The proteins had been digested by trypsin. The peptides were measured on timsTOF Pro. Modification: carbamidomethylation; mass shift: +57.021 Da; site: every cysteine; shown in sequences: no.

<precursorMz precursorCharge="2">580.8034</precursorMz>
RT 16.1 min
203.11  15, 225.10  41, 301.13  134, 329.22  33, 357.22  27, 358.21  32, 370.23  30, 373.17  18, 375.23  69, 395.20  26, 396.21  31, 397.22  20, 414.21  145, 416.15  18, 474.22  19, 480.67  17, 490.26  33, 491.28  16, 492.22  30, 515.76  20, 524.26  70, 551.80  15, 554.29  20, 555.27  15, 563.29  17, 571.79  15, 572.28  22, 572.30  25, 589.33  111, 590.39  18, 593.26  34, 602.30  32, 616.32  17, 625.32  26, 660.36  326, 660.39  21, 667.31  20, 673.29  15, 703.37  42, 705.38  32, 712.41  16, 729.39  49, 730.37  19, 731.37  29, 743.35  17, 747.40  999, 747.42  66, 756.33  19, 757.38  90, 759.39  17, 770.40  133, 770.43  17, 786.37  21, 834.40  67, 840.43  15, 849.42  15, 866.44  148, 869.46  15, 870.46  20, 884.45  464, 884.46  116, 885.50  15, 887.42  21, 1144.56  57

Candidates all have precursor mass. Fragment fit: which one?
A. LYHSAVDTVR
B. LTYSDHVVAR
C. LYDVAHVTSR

Choice A (LYHSAVDTVR).

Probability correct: 99%
Fragment assignments: y3 (375.23) | y4 (490.26) | y5 (589.33) | y6 (660.36) | y7 (747.40) | y8 (884.46) | y9²⁺ (524.26) | b3 (414.21) | b5 (572.28) | b7 (786.37) | b8 (887.42) | y3-H2O (357.22) | y3-NH3 (358.21) | y7-H2O (729.39) | y7-NH3 (730.37) | y8-H2O (866.44) | b3-H2O (396.21) | precursor-H2O²⁺ (571.79) | precursor-NH3²⁺ (572.30) | int HS (225.10) | int YH (301.13) | int SAVD (373.17) | int HSAV (395.20)